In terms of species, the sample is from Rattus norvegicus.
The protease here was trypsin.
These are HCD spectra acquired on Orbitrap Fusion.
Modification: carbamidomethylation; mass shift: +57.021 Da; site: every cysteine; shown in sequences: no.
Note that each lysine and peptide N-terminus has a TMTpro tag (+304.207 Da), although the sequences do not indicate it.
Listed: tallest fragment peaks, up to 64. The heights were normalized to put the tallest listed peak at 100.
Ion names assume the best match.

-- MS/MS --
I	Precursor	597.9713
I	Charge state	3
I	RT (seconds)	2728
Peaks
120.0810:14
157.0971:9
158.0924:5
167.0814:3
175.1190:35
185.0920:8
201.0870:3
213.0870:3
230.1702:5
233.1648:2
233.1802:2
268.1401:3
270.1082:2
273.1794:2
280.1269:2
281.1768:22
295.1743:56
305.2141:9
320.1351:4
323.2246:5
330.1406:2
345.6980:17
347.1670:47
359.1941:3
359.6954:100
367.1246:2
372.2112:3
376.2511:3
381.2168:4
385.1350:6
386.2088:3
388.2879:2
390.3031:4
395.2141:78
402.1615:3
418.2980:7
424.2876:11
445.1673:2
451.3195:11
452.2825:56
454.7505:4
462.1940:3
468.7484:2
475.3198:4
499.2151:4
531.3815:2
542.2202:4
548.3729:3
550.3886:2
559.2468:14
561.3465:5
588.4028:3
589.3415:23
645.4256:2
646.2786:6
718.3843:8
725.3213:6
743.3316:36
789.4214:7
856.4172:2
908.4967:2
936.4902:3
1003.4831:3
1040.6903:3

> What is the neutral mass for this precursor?
1790.892 Da, from (m/z − 1.00728) × 3.

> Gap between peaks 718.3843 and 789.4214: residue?
The distance between the peaks is 71.0371, which fits the residue mass of alanine (A), 71.0371.

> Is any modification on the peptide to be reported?
No, none to report.

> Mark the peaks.
175.1190 (y1); 347.1670 (y3); 462.1940 (y4); 559.2468 (y5); 280.1269 (y5^2); 646.2786 (y6); 743.3316 (y7); 856.4172 (y8); 1003.4831 (y9); 452.2825 (b1); 589.3415 (b2); 295.1743 (b2^2); 718.3843 (b3); 359.6954 (b3^2); 789.4214 (b4); 395.2141 (b4^2); 936.4902 (b5); 468.7484 (b5^2); 158.0924 (y1-NH3); 330.1406 (y3-NH3); 445.1673 (y4-NH3); 542.2202 (y5-NH3); 725.3213 (y7-H2O); 386.2088 (b4-H2O^2); 424.2876 (a1); 561.3465 (a2); 908.4967 (a5); 157.0971 (internal-PS-CO); 167.0814 (internal-PS-H2O); 185.0920 (internal-PS); 201.0870 (internal-EA); 213.0870 (internal-PD); 270.1082 (internal-PDG); 385.1350 (internal-PDGD); 120.0810 (imm F); 305.2141 (intact tag)

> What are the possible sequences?
- FHEAFIPSPDGDR: 99%

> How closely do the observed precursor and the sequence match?
With a calculated m/z of 597.9710, the error comes to +0.5 ppm.

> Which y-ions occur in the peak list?
y1, y3, y4, y5, y6, y7, y8 and y9.